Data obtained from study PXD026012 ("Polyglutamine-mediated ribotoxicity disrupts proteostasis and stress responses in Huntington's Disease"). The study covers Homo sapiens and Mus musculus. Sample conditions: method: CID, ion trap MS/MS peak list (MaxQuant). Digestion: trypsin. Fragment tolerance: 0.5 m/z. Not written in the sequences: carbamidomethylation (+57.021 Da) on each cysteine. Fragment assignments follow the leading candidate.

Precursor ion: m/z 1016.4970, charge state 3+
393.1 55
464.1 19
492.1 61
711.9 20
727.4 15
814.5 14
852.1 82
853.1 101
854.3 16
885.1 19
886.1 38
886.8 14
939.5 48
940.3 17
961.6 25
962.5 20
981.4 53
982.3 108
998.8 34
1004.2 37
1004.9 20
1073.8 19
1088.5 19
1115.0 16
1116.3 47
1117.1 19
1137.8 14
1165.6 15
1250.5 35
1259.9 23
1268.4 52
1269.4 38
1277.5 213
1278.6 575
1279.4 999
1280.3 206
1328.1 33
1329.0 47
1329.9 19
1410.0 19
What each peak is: no assignments
Possible identities: no reliable match